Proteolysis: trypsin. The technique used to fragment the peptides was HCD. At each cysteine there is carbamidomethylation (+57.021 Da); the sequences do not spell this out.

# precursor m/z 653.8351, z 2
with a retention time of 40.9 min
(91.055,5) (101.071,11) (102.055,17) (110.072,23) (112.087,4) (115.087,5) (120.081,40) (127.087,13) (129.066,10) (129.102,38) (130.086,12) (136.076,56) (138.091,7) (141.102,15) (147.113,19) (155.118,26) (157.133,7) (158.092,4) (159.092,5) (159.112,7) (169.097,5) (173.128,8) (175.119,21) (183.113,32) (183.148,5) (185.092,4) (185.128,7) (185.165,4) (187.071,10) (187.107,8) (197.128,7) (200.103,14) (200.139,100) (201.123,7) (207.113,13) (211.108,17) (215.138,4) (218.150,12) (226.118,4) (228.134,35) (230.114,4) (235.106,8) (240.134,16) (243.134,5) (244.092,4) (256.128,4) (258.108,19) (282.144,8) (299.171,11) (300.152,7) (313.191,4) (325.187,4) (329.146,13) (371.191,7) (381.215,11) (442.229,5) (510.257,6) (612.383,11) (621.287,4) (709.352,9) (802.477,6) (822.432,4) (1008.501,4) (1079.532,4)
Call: NLAGEIAQEYAK
Match probability: 0.99
PTMs: none; Formula: C57H91N15O20; Share of listed intensity explained: 53%; Bond coverage: 8 of 11; Order not fixed by the main ion series: N1-L2, G4-E5, A7-Q8
Ions assigned:
(91.055,5)(unknown) (101.071,11)(imm(Q)) (102.055,17)(imm(E)) (110.072,23)(unknown) (112.087,4)(unknown) (115.087,5)(unknown) (120.081,40)(unknown) (127.087,13)(unknown) (129.066,10)(unknown) (129.102,38)(y1-H2O) (130.086,12)(y1-NH3) (136.076,56)(imm(Y)) (138.091,7)(unknown) (141.102,15)(unknown) (147.113,19)(y1) (155.118,26)(unknown) (157.133,7)(unknown) (158.092,4)(unknown) (159.092,5)(unknown) (159.112,7)(unknown) (169.097,5)(unknown) (173.128,8)(unknown) (175.119,21)(unknown) (183.113,32)(unknown) (183.148,5)(unknown) (185.092,4)(unknown) (185.128,7)(unknown) (185.165,4)(unknown) (187.071,10)(unknown) (187.107,8)(unknown) (197.128,7)(unknown) (200.103,14)(unknown) (200.139,100)(a2) (201.123,7)(y2-NH3) (207.113,13)(unknown) (211.108,17)(b2-NH3) (215.138,4)(unknown) (218.150,12)(y2) (226.118,4)(unknown) (228.134,35)(b2) (230.114,4)(unknown) (235.106,8)(unknown) (240.134,16)(unknown) (243.134,5)(unknown) (244.092,4)(unknown) (256.128,4)(unknown) (258.108,19)(internal-AGE) (282.144,8)(b3-NH3) (299.171,11)(b3) (300.152,7)(internal-GEI) (313.191,4)(unknown) (325.187,4)(unknown) (329.146,13)(internal-AQE) (371.191,7)(internal-LAGE) (381.215,11)(y3) (442.229,5)(internal-EIAQ) (510.257,6)(y4) (612.383,11)(unknown) (621.287,4)(y5-NH3) (709.352,9)(y6) (802.477,6)(unknown) (822.432,4)(y7) (1008.501,4)(y9) (1079.532,4)(y10)